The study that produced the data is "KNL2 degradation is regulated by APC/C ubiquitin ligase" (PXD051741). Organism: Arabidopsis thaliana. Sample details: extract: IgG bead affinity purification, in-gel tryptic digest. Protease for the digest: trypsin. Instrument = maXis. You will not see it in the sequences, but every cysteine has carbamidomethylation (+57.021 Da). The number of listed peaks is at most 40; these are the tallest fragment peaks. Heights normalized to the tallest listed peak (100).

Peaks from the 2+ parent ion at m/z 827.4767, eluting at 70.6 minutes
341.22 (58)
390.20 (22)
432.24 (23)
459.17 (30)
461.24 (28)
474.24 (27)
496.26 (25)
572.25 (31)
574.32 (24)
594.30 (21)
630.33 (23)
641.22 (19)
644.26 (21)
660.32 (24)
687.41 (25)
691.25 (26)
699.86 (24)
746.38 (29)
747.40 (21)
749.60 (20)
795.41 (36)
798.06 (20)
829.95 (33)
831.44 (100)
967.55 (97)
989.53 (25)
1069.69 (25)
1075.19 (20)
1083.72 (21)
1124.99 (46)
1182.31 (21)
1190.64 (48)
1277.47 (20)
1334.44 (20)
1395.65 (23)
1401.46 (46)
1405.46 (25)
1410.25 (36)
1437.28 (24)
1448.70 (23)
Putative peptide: no peptide assigned